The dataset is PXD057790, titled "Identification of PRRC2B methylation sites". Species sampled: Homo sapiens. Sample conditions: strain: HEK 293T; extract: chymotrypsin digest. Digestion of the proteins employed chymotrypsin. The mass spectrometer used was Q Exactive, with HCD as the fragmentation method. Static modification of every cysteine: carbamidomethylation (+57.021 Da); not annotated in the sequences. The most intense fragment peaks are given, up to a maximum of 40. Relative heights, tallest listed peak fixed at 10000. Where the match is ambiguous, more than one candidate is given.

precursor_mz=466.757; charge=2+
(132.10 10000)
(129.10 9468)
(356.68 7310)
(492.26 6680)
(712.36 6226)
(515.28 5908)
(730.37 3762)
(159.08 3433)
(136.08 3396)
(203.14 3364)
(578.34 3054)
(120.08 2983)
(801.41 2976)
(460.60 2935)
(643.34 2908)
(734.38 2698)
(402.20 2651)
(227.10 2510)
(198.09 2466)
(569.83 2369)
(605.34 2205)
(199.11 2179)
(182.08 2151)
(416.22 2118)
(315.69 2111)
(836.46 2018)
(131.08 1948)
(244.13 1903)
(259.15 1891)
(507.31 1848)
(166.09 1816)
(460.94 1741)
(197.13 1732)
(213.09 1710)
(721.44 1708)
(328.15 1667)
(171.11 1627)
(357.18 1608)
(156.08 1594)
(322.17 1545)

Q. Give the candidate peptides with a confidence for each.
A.
#1 KDSALQSAL (confidence 99%)

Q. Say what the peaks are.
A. y1 = 132.10, b7-H2O++ = 356.68, b7-H2O = 712.36, b5 = 515.28, b7 = 730.37, SA internal = 159.08, y2 = 203.14, b8 = 801.41, b6 = 643.34, b4 = 402.20, b2-NH3 = 227.10, SA-CO internal = 131.08, b2 = 244.13, b6++ = 322.17